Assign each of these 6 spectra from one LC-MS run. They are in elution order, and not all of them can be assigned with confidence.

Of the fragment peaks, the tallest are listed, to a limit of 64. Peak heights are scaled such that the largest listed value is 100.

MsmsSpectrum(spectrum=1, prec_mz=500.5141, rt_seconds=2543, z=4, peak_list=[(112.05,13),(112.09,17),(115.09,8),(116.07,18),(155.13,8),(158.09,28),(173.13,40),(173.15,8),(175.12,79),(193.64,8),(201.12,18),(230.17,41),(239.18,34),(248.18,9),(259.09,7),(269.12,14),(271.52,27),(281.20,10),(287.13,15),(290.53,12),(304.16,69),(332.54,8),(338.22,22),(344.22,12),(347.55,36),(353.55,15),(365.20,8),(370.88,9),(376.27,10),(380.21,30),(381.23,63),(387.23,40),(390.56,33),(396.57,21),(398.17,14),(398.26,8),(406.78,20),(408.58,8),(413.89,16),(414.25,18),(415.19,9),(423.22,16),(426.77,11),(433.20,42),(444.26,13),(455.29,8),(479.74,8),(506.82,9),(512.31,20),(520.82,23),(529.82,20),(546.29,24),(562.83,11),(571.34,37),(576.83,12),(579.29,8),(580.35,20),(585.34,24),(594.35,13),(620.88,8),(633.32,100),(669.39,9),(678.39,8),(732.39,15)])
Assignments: 633.32 y5 | 175.12 y1 | 304.16 y2 | 433.20 y3 | 230.17 intact tag | 380.21 b6+++ | 158.09 y1-NH3 | 546.29 y4 | 585.34 b7-H3PO4++ | 520.82 b6-H3PO4++ | 406.78 b3-H3PO4++ | 112.09 imm(R-NH3) | 423.22 b7+++ | 732.39 y6 | 287.13 y2-NH3 | 415.19 y3-H2O | 193.64 b1++ | 678.39 b9-H3PO4++
Best hit: (tmt)-RK(tmt)S(ph)GGNEVSIEER (prob. 0.99)
Chemical formula: C74[13C]8H142N23[15N]2O30P

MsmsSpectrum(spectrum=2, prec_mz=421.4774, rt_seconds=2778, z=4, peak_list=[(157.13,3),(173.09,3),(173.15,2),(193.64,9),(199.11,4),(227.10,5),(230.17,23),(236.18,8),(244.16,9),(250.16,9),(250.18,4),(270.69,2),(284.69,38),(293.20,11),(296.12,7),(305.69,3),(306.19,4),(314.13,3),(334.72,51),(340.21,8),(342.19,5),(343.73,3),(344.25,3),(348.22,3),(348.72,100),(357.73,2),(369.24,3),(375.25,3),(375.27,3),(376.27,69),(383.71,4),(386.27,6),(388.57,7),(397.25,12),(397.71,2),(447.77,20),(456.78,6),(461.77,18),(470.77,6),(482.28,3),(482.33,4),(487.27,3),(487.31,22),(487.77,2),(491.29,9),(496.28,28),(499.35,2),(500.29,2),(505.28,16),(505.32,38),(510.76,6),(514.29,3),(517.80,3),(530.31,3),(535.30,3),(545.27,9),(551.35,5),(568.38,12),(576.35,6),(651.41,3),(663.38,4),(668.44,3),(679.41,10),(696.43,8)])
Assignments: 348.72 b4-H3PO4++ | 376.27 y1 | 284.69 b3-H3PO4++ | 505.32 y2 | 230.17 intact tag | 487.31 y2-H2O | 461.77 b6-H3PO4++ | 505.28 b7-H3PO4++ | 568.38 b3-H3PO4 | 397.25 b5-H3PO4++ | 545.27 b7-H2O++ | 244.16 y2-H2O++ | 193.64 b1++ | 696.43 b4-H3PO4 | 296.12 internal PES-H2O | 510.76 b6++ | 576.35 y3 | 386.27 b1 | 227.10 internal PE | 663.38 y4 | 199.11 internal PE-CO | 482.33 b2-NH3 | 250.18 b2++ | 314.13 internal PES | 397.71 b4++ | 499.35 b2
Best hit: (tmt)-RLS(ph)QPESAEK(tmt) (prob. 0.99)
Chemical formula: C63[13C]8H122N17[15N]2O25P

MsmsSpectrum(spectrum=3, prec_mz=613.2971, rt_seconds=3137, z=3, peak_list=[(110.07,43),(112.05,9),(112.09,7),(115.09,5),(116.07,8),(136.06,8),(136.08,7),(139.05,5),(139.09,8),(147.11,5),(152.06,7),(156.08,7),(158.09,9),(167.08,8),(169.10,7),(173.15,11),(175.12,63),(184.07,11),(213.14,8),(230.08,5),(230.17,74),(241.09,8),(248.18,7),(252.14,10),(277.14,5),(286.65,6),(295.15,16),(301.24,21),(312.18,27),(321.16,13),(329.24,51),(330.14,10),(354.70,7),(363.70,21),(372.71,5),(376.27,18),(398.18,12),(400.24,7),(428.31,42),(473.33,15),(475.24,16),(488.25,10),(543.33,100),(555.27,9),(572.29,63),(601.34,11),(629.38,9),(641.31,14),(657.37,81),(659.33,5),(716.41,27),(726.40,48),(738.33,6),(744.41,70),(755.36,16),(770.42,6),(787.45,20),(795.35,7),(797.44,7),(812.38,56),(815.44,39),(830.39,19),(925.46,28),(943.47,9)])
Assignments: 543.33 b3 | 657.37 b4 | 230.17 intact tag | 744.41 b5 | 572.29 y4 | 175.12 y1 | 812.38 y7-H3PO4 | 329.24 b1 | 726.40 b5-H2O | 110.07 imm(H) | 428.31 b2 | 815.44 b6 | 925.46 y8-H3PO4 | 716.41 a5 | 312.18 y2 | 301.24 a1 | 787.45 a6 | 295.15 y2-NH3 | 475.24 y3 | 755.36 y6-H3PO4 | 641.31 y5-H3PO4 | 321.16 y5-H3PO4++ | 398.18 internal PYH | 158.09 y1-NH3 | 555.27 y4-NH3 | 629.38 a4 | 112.09 imm(R-NH3) | 797.44 b6-H2O | 136.08 imm(Y) | 286.65 y4++ | 230.08 internal DN
Best hit: (tmt)-VVDNSALGNS(ph)PYHR (prob. 0.99)
Chemical formula: C73[13C]4H122N22[15N]O27P

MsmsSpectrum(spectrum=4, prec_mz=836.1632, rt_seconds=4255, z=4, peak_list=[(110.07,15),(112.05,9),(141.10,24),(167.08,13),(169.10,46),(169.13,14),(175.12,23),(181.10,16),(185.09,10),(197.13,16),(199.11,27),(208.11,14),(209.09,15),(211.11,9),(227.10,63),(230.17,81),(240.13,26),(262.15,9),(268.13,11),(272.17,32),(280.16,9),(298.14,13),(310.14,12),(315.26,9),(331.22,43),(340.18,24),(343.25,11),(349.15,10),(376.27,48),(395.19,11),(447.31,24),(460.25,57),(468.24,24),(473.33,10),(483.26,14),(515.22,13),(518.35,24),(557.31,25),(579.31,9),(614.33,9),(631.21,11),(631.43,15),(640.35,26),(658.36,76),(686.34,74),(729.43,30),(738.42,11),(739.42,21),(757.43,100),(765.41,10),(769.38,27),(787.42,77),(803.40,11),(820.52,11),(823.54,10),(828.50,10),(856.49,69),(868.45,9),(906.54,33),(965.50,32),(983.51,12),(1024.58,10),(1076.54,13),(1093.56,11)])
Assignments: 757.43 b5 | 230.17 intact tag | 658.36 b4 | 686.34 y6 | 856.49 b6 | 460.25 y4 | 331.22 b1 | 965.50 y9-H3PO4 | 729.43 a5 | 769.38 y7-H3PO4 | 640.35 b4-H2O | 240.13 internal PAA | 557.31 b3 | 468.24 internal PELQ | 340.18 internal PEL | 175.12 y1 | 739.42 b5-H2O | 483.26 y9-H3PO4++ | 298.14 internal APE | 1093.56 y10-H3PO4 | 1024.58 b8 | 828.50 a6 | 868.45 y8-H3PO4 | 262.15 y2 | 579.31 internal PAAPEL
Best hit: (tmt)-TPETVVPAAPELQPSTSTDQPVT(ph)PEPTSR (prob. 0.99)
Chemical formula: C138[13C]4H231N35[15N]O54P

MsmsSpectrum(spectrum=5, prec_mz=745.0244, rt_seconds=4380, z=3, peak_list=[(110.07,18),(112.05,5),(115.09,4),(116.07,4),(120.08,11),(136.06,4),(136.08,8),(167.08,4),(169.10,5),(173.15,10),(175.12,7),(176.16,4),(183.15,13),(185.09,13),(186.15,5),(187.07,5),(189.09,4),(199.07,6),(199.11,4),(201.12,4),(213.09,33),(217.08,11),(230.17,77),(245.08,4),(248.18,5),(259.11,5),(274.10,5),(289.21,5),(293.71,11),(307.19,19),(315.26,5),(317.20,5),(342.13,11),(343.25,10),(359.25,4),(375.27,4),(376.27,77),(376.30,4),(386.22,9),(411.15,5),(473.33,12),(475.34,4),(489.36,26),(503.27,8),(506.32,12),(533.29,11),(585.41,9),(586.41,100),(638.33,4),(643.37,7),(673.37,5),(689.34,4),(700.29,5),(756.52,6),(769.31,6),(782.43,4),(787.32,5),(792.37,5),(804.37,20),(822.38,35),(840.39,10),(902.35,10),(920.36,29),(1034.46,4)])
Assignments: 586.41 y3 | 376.27 y1 | 230.17 intact tag | 822.38 b6-H3PO4 | 213.09 internal DP | 920.36 b6 | 489.36 y2 | 185.09 internal DP-CO | 533.29 b3-H3PO4 | 342.13 internal PDE | 293.71 y3++ | 217.08 internal ES | 120.08 imm(F) | 902.35 b6-H2O | 386.22 b2-H3PO4 | 756.52 y5 | 199.07 internal ES-H2O | 700.29 b4-H2O | 187.07 internal EG | 274.10 internal SEG | 787.32 b5-H2O | 317.20 b1 | 289.21 a1 | 189.09 internal ES-CO | 359.25 y1-NH3 | 1034.46 b8-H3PO4 | 245.08 internal DE
Best hit: (tmt)-SS(ph)FSSDPDESEGIPLK(tmt) (prob. 0.80); or (tmt)-SSFSS(ph)DPDESEGIPLK(tmt) (prob. 0.15)

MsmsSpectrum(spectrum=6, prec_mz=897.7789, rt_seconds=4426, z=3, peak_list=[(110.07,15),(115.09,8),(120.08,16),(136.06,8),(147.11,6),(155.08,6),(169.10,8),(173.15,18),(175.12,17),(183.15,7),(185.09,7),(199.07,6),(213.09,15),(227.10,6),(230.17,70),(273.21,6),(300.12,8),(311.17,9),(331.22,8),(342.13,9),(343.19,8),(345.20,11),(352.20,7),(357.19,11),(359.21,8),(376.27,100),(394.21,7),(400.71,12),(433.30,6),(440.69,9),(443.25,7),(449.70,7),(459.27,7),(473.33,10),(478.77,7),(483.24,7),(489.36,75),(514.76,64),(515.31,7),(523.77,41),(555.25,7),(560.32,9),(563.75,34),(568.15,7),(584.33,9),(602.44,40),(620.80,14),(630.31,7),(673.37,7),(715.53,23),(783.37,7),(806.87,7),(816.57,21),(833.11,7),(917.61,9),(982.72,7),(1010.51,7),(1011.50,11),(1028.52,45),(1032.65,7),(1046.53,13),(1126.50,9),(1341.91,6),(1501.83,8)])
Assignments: 376.27 y1 | 489.36 y2 | 230.17 intact tag | 514.76 b7-H3PO4++ | 1028.52 b7-H3PO4 | 602.44 y3 | 563.75 b7++ | 715.53 y4 | 816.57 y5 | 213.09 internal DP | 620.80 b9-H3PO4++ | 400.71 b5-H3PO4++ | 357.19 b4-H3PO4++ | 917.61 y6 | 584.33 b3-H3PO4 | 1126.50 b7 | 440.69 b5-H2O++ | 300.12 internal PDS | 359.21 b1 | 1501.83 y12-CH4SO | 331.22 a1 | 185.09 internal DP-CO | 1032.65 y7 | 449.70 b5++ | 515.31 b2
Best hit: (tmt)-ERS(ph)ESLDPDSSM(ox)DTTLILK(tmt) (prob. 0.90); or (tmt)-ERSES(ph)LDPDSSM(ox)DTTLILK(tmt) (prob. 0.05)
Chemical formula: C104[13C]8H190N25[15N]2O44PS

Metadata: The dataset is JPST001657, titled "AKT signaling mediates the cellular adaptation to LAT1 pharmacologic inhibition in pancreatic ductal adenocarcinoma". The sample analysed here came from Homo sapiens. The study asks how pancreatic cancer cells adapt to pharmacologic inhibition of the amino acid transporter LAT1. MIA PaCa-2 cells were treated with the LAT1 inhibitor JPH203, and a second experiment combined it with the AKT inhibitor MK-2206. Each experiment is one TMT-multiplexed set: the phosphoproteomics set was enriched by IMAC and run as several fractions, and the combination set was run as two runs. Protease: trypsin. Instrument used: Q Exactive.